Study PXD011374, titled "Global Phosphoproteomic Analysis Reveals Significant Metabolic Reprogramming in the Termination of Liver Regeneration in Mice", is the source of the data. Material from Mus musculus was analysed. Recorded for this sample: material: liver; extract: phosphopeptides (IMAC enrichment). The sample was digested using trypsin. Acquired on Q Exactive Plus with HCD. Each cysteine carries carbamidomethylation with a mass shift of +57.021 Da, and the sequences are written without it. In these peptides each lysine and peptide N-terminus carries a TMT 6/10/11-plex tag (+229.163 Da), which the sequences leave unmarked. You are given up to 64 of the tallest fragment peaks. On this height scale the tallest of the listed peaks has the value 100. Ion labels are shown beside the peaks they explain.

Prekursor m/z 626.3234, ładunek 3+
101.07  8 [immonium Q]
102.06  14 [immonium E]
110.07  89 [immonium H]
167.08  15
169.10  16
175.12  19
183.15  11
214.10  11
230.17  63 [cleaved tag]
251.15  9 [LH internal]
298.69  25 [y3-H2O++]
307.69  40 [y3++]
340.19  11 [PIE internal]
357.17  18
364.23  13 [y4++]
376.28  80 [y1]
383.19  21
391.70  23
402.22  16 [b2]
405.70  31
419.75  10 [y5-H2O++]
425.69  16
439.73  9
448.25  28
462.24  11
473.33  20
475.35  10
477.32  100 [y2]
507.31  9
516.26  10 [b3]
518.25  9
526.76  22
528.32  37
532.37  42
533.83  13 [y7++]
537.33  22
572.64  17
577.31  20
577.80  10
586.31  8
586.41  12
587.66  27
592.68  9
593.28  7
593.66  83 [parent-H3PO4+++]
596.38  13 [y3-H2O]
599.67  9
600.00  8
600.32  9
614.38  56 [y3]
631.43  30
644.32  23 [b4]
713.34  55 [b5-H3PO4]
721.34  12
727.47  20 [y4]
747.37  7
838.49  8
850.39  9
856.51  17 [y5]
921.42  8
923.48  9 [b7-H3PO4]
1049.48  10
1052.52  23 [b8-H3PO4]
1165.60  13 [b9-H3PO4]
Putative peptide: GDNQS(+79.97)PIELHTK (almost certain)
Precursor error: -0.7 ppm
Cleavages seen: 9 of 11
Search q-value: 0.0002
Order not fixed by the main ion series: G1-D2, P6-I7